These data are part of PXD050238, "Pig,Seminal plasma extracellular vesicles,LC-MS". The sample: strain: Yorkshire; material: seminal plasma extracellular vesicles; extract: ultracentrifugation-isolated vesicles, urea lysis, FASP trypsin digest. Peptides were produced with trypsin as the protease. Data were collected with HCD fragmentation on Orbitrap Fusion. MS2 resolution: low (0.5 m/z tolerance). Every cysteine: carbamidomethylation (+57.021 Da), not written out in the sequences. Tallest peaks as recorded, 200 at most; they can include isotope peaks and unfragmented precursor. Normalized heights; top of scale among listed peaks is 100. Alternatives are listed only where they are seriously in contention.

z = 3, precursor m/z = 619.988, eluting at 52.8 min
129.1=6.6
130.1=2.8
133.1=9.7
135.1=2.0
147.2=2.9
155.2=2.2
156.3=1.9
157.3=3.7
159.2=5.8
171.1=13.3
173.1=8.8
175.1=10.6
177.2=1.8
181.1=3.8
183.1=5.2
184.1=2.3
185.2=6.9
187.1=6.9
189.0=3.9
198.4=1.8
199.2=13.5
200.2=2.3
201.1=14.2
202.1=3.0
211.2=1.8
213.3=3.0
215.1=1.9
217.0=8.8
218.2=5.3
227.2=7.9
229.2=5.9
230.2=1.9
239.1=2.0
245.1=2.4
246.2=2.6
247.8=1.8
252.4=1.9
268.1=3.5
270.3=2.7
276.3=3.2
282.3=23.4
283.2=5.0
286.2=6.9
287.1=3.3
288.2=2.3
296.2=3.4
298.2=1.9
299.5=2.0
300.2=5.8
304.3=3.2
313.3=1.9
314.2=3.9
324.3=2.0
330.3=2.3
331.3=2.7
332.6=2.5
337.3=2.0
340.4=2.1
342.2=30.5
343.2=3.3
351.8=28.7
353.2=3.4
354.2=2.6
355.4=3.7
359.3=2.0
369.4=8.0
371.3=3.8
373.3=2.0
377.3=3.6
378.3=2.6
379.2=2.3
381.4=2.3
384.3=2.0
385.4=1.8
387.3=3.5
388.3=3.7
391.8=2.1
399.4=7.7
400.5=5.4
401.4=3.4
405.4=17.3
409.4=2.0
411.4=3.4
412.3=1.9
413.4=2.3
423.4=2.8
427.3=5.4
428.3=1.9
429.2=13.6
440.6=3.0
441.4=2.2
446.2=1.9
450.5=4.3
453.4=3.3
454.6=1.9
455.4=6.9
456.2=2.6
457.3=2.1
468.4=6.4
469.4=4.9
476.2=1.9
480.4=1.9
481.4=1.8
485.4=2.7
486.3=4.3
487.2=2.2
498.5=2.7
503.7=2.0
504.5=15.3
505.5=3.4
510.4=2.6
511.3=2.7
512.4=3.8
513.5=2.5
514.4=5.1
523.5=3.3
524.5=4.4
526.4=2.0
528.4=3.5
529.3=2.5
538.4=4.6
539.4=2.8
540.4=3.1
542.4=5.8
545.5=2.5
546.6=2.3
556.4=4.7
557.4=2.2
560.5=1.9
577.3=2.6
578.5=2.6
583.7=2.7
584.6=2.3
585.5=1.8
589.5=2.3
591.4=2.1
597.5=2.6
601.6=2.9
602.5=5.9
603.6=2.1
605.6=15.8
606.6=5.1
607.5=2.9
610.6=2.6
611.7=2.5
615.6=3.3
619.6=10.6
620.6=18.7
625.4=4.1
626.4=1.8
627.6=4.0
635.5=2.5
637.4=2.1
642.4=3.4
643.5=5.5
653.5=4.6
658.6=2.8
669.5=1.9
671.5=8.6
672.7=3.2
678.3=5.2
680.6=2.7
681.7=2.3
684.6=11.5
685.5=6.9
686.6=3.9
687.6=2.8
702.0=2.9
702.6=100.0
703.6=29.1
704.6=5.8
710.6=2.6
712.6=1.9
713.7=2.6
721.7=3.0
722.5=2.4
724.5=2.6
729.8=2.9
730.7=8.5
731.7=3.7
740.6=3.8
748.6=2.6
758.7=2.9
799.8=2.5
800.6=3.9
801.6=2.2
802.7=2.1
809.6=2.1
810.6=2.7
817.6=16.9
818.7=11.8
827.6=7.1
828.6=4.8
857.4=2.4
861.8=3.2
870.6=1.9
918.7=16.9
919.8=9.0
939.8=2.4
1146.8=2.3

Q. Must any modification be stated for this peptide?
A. Modifications to report: none.

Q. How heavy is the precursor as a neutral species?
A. A neutral mass of 1856.942 Da follows from (m/z − 1.00728) × 3.

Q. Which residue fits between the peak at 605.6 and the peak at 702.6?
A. With a residue mass of 97.1, proline (P) matches the gap of 97.0.

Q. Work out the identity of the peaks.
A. 175.1 y1 | 304.3 y2 | 405.4 y3 | 504.5 y4 | 605.6 y5 | 702.6 y6 | 351.8 y6²⁺ | 817.6 y7 | 918.7 y8 | 1146.8 y10 | 730.7 y13²⁺ | 201.1 b2 | 399.4 b4 | 827.6 b8 | 282.3 b3-H2O | 684.6 y6-H2O or a7 | 505.5 y4 iso1 | 606.6 y5 iso1 | 703.6 y6 iso1 | 828.6 b8 iso1 | 919.8 y8 iso1

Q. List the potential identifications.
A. LSVVSPEDLTDPTVTER
Chance of being right: 0.99

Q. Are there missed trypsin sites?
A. Zero missed sites.

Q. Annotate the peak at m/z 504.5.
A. m/z: 504.5 | Ion: y4 | Description: the last 4 residues (VTER), charge 1+